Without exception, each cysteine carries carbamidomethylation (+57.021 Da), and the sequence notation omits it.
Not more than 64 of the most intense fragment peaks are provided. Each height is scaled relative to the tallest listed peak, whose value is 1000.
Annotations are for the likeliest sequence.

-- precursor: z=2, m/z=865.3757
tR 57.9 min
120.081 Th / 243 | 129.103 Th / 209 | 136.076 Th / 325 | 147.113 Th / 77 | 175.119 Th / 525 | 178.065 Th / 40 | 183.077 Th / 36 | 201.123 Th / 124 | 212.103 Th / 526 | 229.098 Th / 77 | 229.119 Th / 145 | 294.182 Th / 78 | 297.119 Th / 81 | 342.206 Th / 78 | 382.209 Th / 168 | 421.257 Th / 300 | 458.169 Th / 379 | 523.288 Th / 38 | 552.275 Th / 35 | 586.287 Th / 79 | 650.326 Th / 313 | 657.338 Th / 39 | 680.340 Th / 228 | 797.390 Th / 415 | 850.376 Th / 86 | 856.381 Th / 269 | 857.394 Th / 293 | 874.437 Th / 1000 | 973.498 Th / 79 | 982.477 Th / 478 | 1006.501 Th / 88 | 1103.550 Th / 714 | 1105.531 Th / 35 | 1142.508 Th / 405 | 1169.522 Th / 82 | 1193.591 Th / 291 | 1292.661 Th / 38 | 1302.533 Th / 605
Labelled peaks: 175.12: y1 +R, 421.26: y3 +FV, 650.33: y6 +GGD, 797.39: y7 +F, 982.48: y9 +GQ, 1142.51: y10 +C, 1302.53: y11 +C, 183.08: b2-H2O, 297.12: b4-H2O, 856.38: parent-H2O++, 120.08: F immonium
Sequences that fit: {"EAGGICCGQFGGDFVR": "fairly confident"}
Mods: only the fixed ones
Formula: C72H108N22O24S2
Monoisotopic mass: 1728.7348 Da
Matched intensity: 41%
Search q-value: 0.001
Measured neutral mass: 1728.737 Da
Order taken from the database: E1-I5, G8-Q9, G11-D13, F14-V15

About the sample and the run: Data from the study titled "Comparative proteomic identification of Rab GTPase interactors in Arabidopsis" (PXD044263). The sample is from Arabidopsis thaliana. The sample: strain: Col-0; material: roots; treatment: naphthyl acetic acid; dose: 5 µM; time: 3 days after treatment (17 days growth); medium: 0.3x Murashige and Skoog, 1% sucrose, liquid; extract: anti-GFP co-immunoprecipitation of crosslinked microsomes. Digestion was done with trypsin. Acquisition was done on Q Exactive.